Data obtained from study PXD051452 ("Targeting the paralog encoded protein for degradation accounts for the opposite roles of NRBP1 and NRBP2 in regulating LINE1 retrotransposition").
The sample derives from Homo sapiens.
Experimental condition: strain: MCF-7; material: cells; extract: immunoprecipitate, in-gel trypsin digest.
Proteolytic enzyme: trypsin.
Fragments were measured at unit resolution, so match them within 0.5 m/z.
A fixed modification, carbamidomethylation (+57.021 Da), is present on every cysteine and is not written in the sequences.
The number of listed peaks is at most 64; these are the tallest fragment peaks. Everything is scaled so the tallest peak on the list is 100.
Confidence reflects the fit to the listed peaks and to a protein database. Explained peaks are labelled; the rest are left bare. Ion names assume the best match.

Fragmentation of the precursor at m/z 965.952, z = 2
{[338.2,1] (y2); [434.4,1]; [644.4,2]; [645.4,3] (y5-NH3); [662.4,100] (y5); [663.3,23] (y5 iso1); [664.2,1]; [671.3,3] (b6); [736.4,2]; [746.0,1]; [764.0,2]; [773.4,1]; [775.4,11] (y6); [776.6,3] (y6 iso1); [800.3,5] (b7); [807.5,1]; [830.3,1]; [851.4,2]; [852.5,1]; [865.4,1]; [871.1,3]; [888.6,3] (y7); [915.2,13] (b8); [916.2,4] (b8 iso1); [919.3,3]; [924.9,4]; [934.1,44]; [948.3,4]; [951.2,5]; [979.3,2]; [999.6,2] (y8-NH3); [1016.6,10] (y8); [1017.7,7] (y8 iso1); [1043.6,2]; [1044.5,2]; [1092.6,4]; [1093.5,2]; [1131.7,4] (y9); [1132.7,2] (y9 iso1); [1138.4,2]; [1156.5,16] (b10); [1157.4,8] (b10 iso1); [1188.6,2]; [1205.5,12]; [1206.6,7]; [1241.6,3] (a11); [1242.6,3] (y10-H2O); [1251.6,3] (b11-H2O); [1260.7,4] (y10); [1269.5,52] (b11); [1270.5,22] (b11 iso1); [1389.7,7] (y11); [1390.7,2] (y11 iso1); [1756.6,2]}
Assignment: (ac)-SGMSHEEDQLIPNLYR (moderate, 80%)
Precursor neutral mass: 1929.889 Da